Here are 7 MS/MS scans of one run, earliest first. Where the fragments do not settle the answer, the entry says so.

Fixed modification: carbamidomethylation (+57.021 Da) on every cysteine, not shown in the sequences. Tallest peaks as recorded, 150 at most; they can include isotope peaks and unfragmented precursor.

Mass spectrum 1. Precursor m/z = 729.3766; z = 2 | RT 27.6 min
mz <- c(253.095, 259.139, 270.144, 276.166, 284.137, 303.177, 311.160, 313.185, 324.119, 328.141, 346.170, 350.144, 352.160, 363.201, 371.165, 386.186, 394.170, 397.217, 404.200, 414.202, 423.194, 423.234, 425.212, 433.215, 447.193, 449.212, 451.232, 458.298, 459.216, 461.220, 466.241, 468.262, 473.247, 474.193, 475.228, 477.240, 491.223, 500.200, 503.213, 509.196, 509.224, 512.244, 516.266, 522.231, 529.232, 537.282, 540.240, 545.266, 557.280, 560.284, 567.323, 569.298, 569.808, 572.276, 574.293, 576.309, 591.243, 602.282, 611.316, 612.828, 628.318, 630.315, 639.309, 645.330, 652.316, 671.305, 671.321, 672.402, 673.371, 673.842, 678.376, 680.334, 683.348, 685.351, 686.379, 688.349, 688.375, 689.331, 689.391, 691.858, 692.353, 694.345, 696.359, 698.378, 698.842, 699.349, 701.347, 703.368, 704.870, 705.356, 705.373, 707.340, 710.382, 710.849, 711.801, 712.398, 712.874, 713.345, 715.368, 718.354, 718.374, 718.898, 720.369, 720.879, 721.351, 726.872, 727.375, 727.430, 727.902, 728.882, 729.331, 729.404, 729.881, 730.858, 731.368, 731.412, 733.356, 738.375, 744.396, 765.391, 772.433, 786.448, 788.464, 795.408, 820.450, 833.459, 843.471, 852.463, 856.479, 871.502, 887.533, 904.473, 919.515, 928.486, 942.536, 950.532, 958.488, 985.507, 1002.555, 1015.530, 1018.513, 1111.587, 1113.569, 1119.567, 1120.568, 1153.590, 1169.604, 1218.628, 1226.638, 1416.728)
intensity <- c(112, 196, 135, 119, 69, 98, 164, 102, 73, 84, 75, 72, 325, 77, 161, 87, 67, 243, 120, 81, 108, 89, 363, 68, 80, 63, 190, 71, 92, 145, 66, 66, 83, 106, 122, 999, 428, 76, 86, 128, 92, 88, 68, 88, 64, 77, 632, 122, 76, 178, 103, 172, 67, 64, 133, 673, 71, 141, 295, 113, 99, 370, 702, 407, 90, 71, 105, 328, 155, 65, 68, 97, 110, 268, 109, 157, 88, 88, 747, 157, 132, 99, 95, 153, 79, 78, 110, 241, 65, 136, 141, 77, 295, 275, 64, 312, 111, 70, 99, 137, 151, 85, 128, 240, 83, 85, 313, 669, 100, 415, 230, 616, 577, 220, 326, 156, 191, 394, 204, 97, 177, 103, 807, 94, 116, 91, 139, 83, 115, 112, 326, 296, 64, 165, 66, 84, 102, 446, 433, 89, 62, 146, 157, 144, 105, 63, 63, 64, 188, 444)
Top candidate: SMVHDVVLVGGSTR picked at isotope +1
Match confidence: probable
Molecular formula: C61H105N19O20S; Explained intensity: 21%; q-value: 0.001; Residues whose order the peaks leave open: S1-H4, T13-R14
Annotated peaks: y2 (276.166) | y3 (363.201) | y5 (477.240) | y6 (576.309) | y7 (689.391) | y8 (788.464) | y9 (887.533) | y10 (1002.555) | y2-NH3 (259.139) | y3-NH3 (346.170) | precursor-NH3^2 (720.369) | precursor^2 (728.882) | internal VHD (352.160) | internal VHDV (451.232)

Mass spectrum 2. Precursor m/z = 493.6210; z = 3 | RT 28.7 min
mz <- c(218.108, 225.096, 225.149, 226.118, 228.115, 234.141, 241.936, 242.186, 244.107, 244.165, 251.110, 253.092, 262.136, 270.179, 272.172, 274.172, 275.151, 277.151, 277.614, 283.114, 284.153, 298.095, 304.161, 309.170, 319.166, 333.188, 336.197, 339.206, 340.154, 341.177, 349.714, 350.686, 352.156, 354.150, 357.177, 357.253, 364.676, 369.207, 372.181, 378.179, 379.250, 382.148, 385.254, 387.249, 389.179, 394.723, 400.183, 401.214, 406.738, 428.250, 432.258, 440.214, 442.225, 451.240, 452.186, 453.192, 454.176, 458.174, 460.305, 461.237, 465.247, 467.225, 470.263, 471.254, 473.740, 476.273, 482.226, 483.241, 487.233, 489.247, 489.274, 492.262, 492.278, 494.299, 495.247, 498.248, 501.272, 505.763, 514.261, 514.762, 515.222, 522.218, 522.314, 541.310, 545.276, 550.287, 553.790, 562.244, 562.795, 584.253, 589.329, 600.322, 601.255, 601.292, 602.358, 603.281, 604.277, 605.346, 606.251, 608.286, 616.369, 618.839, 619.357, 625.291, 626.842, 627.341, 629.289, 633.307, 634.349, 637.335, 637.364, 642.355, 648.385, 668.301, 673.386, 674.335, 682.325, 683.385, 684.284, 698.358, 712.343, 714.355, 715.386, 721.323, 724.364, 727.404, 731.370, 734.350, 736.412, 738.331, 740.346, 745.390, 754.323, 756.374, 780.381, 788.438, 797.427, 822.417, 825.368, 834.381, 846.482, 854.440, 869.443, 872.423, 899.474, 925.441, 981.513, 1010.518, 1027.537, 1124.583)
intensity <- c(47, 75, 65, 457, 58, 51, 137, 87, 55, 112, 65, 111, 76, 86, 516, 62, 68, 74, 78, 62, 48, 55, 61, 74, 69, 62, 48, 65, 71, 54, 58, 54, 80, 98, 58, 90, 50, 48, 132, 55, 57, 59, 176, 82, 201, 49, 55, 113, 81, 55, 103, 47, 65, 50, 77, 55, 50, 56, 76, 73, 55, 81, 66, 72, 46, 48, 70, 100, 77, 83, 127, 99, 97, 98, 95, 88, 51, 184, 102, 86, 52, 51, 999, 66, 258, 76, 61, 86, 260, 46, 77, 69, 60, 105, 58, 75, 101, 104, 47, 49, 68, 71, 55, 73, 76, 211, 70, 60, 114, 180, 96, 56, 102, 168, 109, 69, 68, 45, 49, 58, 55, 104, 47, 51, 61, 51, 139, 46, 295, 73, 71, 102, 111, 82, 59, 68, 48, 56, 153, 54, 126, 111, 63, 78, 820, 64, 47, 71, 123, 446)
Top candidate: IIKPQYVDHIPR
Match confidence: confident
Molecular formula: C69H111N19O17; Explained intensity: 32%; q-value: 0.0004; From protein: ABC transporter E family member 2 (ABCE2, Q8LPJ4); Taxon: Arabidopsis thaliana; Residues whose order the peaks leave open: P11-R12
Annotated peaks: y2 (272.172) | y3 (385.254) | y4 (522.314) | y5 (637.335) | y6 (736.412) | y7 (899.474) | y8 (1027.537) | y8^2 (514.261) | y9 (1124.583) | y9^2 (562.795) | y10^2 (626.842) | y11^2 (683.385) | y8-NH3 (1010.518) | y8-NH3^2 (505.763) | y9-H2O^2 (553.790) | b8-H2O^2 (470.263) | internal PQY (389.179) | internal VDHI (465.247) | internal YVDH (515.222) | y8^2+i (514.762)

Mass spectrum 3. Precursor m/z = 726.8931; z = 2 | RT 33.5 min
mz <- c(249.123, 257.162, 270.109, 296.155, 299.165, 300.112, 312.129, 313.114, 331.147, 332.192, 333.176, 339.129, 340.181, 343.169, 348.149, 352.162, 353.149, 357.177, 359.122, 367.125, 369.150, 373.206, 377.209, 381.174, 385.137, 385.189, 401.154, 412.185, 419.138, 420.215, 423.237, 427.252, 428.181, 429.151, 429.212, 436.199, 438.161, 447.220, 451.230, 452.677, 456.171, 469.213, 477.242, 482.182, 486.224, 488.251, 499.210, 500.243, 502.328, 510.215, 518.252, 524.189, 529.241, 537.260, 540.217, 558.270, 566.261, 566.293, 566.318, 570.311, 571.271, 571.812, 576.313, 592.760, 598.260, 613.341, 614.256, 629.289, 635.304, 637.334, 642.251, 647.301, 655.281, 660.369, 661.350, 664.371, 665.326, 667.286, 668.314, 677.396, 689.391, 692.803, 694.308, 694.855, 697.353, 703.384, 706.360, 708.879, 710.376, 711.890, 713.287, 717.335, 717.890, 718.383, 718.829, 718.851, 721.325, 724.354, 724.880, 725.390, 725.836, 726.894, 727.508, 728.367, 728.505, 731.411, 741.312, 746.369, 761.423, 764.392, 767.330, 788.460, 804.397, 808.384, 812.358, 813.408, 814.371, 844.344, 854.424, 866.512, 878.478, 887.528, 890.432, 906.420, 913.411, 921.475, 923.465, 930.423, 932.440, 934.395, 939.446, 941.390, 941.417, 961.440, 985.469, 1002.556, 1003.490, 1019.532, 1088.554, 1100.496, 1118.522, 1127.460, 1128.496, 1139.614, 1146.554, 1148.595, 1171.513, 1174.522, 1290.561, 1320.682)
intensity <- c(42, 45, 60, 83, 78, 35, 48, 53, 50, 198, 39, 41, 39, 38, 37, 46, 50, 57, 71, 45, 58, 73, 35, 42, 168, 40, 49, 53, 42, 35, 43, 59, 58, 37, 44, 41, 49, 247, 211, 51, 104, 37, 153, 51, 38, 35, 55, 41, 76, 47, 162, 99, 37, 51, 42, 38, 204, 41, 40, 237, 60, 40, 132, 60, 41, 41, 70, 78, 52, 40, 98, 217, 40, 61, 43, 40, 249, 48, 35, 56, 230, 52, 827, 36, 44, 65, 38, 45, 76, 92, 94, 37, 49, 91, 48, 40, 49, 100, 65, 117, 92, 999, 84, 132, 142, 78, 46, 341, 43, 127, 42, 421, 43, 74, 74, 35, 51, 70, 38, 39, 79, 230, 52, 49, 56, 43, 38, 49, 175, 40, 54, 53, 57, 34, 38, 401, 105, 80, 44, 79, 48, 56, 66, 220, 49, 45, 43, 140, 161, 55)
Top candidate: (+26)-STVHDVVLVGGSTR
Match confidence: likely
Annotated peaks: y4 (420.215) | y5 (477.242) | y6 (576.313) | y7 (689.391) | y8 (788.460) | y9 (887.528) | y10 (1002.556) | y11 (1139.614) | y11^2 (570.311) | b4 (451.230) | b5 (566.261) | b6 (665.326) | b7 (764.392) | a4 (423.237) | a6 (637.334) | precursor-H2O^2 (717.890) | precursor-NH3^2 (718.383) | precursor^2 (726.894) | internal VHD (352.162) | internal DVVL (427.252)

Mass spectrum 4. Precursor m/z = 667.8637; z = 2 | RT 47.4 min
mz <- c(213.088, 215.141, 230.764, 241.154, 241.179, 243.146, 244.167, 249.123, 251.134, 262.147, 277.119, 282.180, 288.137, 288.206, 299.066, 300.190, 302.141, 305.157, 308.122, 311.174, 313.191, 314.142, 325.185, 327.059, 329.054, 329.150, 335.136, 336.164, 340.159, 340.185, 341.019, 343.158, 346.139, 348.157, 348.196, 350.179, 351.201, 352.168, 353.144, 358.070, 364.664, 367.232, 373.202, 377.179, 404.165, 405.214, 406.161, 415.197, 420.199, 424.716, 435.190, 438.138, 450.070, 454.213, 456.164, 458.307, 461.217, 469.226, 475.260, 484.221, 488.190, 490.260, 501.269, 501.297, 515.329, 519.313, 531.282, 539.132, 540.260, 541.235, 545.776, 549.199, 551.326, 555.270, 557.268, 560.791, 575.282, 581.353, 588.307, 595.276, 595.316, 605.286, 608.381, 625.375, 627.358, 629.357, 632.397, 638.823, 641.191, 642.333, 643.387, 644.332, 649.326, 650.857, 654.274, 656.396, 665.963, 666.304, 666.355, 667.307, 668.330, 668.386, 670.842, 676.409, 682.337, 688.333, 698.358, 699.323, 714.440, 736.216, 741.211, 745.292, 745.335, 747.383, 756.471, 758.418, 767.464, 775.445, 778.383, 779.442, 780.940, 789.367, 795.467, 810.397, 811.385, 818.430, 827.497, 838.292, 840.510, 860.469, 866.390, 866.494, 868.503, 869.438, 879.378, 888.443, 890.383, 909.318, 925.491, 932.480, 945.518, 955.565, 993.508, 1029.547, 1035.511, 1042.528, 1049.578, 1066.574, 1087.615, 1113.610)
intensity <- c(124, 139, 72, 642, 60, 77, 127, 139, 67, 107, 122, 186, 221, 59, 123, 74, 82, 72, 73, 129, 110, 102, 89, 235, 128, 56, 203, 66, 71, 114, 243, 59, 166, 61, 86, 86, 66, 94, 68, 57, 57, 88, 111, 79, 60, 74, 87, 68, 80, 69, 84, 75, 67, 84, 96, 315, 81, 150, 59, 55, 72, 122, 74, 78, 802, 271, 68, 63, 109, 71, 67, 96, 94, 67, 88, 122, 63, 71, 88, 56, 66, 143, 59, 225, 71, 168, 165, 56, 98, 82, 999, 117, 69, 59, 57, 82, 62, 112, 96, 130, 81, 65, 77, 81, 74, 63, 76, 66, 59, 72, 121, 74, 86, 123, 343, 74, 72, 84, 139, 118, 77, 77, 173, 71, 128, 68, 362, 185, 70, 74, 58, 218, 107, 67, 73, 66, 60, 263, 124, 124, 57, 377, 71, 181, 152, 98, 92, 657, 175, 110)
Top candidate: (+26)-EIAEAYLGTTIK
Match confidence: probable
Explained intensity: 14%; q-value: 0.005; From protein: Heat shock 70 kDa protein 3 (HSP70-3, O65719); Taxon: Arabidopsis thaliana; Residues whose order the peaks leave open: E1-I2, G8-K12
Annotated peaks: y5 (519.313) | y6 (632.397) | y7 (795.467) | y8 (866.494) | y10 (1066.574) | b3 (340.185) | b4 (469.226) | b5 (540.260) | y5-H2O (501.297) | b2-H2O (251.134) | a2 (241.154)

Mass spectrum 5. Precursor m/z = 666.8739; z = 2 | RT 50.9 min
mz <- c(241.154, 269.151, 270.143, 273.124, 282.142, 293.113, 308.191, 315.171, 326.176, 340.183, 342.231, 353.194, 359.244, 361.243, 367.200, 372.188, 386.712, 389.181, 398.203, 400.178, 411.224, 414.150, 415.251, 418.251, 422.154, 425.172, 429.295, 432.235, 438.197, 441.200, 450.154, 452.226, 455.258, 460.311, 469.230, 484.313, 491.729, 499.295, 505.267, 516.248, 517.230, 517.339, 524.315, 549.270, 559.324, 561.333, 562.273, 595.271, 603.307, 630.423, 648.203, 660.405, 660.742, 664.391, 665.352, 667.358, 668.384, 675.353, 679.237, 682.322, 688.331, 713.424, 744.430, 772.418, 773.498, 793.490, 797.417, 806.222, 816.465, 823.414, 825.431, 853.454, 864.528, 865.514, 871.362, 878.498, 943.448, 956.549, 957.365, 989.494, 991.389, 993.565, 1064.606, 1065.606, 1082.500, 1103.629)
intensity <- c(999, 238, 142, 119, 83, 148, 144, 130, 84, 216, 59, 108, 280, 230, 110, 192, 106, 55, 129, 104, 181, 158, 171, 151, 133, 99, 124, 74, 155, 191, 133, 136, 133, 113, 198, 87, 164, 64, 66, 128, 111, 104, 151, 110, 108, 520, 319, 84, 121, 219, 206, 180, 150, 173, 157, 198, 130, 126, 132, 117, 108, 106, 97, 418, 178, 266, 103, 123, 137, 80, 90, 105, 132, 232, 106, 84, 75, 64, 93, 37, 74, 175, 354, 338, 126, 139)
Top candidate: (+26)-EIAEAYLGVTIK
Match confidence: probable
Explained intensity: 26%; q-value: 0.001; Residues whose order the peaks leave open: E1-I2, T10-K12
Annotated peaks: y3 (361.243) | y4 (460.311) | y5 (517.339) | y6 (630.423) | y7 (793.490) | y8 (864.528) | y9 (993.565) | y10 (1064.606) | b2 (269.151) | b3 (340.183) | b4 (469.230) | a2 (241.154) | y10+i (1065.606)

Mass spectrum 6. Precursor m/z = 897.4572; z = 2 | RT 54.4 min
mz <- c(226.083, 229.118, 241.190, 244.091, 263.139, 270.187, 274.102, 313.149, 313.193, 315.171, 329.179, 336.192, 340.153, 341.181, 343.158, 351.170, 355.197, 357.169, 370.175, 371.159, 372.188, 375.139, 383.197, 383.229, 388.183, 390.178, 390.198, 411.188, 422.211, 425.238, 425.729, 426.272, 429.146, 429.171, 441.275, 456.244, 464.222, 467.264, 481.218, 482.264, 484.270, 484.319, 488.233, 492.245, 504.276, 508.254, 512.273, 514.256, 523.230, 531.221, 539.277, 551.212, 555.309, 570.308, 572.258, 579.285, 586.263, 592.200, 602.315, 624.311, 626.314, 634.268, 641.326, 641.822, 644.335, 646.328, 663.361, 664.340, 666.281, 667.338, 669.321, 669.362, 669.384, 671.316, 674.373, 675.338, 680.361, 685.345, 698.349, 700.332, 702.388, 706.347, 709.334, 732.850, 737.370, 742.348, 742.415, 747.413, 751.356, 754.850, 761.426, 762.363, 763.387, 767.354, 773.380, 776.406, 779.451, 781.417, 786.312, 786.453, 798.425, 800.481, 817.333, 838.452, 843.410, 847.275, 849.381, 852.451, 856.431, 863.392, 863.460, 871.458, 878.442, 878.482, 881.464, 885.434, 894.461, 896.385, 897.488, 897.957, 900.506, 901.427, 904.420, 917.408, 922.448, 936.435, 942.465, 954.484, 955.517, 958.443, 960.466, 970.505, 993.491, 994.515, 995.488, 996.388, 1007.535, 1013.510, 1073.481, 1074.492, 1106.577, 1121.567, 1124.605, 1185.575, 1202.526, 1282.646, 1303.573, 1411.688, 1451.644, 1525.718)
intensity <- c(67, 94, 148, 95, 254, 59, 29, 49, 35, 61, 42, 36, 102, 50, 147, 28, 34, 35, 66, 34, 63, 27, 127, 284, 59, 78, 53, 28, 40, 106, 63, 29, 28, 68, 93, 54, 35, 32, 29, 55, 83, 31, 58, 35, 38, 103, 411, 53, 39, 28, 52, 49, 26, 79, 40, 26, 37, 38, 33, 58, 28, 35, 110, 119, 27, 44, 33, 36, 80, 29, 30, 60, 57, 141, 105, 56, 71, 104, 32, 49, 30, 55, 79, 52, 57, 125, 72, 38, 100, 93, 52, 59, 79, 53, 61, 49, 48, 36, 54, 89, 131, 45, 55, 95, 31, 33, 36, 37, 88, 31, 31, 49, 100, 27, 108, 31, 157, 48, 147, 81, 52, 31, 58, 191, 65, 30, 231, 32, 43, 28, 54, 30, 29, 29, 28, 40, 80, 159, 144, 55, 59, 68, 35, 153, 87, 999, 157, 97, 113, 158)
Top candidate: (ac)-IINEPTAASLAYGFER
Match confidence: probable
Molecular formula: C81H124N20O26; Explained intensity: 32%; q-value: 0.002; Residues whose order the peaks leave open: I1-I2, T6-A7, S9-L10, G13-R16
Annotated peaks: y4 (508.254) | y5 (671.316) | y6 (742.348) | y8 (942.465) | y9 (1013.510) | y11 (1185.575) | y12 (1282.646) | y12^2 (641.822) | y13 (1411.688) | y13^2 (706.347) | y14 (1525.718) | b3 (383.229) | b4 (512.273) | b7 (781.417) | b8 (852.451) | y9-H2O (995.488) | y14-NH3^2 (754.850) | b7-H2O (763.387) | b9-NH3 (922.448) | b11-NH3 (1106.577) | a2 (241.190) | internal PTAA (341.181)

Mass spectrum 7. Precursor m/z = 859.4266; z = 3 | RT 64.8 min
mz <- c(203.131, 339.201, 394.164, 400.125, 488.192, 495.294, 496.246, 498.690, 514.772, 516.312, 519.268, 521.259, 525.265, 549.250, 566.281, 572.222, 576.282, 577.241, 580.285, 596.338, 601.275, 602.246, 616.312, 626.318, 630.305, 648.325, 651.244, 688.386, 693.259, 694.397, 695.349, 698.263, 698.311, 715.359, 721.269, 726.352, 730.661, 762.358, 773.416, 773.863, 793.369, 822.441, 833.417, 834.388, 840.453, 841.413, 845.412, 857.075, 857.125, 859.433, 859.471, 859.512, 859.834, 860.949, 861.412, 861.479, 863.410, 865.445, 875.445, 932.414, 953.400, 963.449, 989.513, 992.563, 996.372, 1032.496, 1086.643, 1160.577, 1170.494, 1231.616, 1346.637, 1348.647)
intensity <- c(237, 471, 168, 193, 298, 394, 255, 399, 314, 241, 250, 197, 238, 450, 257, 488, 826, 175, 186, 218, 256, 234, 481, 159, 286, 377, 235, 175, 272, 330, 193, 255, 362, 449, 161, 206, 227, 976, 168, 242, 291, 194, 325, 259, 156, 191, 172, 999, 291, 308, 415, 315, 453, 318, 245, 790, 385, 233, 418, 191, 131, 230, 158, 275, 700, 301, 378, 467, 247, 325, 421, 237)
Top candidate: GVPQITVCFDIDAN(deam)GILNVSAEDK
Match confidence: likely
Annotated peaks: y5 (549.250) | y6 (648.325) | y7 (762.358) | y8 (875.445) | y11 (1160.577) | y12 (1231.616) | y12^2 (616.312) | y13 (1346.637) | y16^2 (861.412) | b5 (495.294) | b6 (596.338) | y6-H2O (630.305) | y10-NH3^2 (514.772) | y17-H2O^2 (932.414) | y19-H2O^2 (1032.496) | internal PQI (339.201)

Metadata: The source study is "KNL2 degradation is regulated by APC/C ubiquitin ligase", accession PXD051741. Derived from Arabidopsis thaliana. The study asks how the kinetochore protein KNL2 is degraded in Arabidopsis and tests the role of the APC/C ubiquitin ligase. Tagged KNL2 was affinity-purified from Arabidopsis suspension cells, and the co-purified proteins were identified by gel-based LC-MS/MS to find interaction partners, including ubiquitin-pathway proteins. Protease used: trypsin. MS used: maXis.